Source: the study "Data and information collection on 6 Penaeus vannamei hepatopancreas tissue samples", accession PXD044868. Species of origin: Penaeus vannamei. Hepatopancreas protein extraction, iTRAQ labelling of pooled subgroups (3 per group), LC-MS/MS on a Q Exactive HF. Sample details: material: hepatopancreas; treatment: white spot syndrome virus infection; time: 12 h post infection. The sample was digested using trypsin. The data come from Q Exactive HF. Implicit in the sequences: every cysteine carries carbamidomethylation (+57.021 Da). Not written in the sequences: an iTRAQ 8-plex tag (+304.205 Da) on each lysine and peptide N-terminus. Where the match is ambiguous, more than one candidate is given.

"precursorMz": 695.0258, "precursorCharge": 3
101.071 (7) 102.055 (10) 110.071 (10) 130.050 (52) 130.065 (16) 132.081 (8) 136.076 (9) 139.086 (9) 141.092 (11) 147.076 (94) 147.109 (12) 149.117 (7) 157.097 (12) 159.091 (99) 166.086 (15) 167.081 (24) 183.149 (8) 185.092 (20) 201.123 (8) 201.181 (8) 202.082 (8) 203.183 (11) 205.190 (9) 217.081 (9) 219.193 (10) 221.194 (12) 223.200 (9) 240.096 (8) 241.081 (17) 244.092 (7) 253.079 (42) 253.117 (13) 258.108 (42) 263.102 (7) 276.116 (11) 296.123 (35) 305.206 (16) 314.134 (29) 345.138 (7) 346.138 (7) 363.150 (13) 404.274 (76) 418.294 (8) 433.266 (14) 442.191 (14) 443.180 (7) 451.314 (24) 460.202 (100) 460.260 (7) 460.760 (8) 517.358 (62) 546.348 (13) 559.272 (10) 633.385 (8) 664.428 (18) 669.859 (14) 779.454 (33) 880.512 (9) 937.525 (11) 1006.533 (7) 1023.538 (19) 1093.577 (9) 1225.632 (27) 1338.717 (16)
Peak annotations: 147.08 y1+, 276.12 y2+, 363.15 y3+, 460.20 y4+, 559.27 y5+, 404.27 b1+, 517.36 b2+, 664.43 b3+, 779.45 b4+, 880.51 b5+, 937.53 b6+, 1225.63 b9+, 1338.72 b10+, 130.05 y1-NH3+, 258.11 y2-H2O+, 345.14 y3-H2O+, 442.19 y4-H2O+, 443.18 y4-NH3+, 1006.53 b7-H2O+, 1093.58 b8-H2O+, 157.10 internal PS-CO, 167.08 internal PS-H2O, 185.09 internal PS, 202.08 internal SN, 217.08 internal DT, 263.10 internal FD, 296.12 internal PSE-H2O, 314.13 internal PSE, 101.07 Q immonium, 102.06 E immonium, 159.09 W immonium
Putative peptide: VIFDTGSSNLWVPSEQ, 99%
Modified residues: only the fixed ones; Elemental formula: C87[13C]7H143N22[15N]O30; Calculated monoisotopic mass: 2082.0576 Da; Error: -1.0 ppm; Explained intensity: 69%; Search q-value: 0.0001; Observed mass: 2082.056 Da; Cleavage: one end was not made by the enzyme; Stretches of unproven order: S7-N9